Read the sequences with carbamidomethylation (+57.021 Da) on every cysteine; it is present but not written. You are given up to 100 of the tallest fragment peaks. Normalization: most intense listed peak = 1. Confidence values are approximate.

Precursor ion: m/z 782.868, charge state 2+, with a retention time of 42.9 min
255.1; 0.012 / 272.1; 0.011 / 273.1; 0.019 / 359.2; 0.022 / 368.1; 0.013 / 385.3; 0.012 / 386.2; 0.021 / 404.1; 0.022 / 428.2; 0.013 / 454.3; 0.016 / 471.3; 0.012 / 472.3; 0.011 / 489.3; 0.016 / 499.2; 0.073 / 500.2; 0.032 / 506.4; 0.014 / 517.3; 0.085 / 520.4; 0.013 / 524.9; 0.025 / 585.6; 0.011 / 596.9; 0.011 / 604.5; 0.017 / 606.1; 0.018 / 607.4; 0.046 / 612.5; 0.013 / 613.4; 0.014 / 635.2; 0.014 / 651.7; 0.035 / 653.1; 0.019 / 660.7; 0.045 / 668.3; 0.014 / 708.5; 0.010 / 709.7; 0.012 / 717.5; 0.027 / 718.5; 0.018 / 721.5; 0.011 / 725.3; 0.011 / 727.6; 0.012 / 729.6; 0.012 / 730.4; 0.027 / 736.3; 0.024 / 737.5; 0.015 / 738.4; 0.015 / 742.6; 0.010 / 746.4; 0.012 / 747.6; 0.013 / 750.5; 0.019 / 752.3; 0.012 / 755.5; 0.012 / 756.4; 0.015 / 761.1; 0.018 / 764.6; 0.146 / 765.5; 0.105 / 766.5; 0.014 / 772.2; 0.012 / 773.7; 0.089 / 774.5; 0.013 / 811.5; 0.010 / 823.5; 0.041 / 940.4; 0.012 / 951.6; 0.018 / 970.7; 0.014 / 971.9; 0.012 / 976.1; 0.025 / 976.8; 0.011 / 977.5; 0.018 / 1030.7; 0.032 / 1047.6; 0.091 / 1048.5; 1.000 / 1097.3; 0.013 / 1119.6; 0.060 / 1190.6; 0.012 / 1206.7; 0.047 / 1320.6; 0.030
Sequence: MINSAPQSESYATR(+10.01), probability 0.99
PTMs: a heavy SILAC label on R14 | Molecular formula: C58[13C]6H103N15[15N]4O24S | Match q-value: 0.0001 | Source protein: Glycerol kinase (glpK, A6QGJ8) | Protein positions: 321-334 | Species: Staphylococcus aureus | Order taken from the database: P6-Q7, S10-R14
Peak assignments:
b3 359.2
b5-18 499.2
b5 517.3
y9^2 524.9
y5 607.4
y12^2 660.7
y13^2 717.5
y6 736.3
precursor-18^2 773.7
y7 823.5
y9 1048.5
y10 1119.6
y11 1206.7
y12 1320.6

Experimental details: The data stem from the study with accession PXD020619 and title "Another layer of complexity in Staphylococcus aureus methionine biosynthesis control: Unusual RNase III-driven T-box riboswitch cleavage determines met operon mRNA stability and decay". The sample is from Staphylococcus aureus subsp. aureus str. Newman. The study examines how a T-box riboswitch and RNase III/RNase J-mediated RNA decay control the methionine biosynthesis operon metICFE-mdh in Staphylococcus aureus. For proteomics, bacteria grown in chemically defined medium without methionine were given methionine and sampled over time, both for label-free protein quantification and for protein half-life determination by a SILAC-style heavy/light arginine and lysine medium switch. Cleavage enzyme: trypsin. Note that fragmentation was by CID. Fragment tolerance: 0.5 m/z.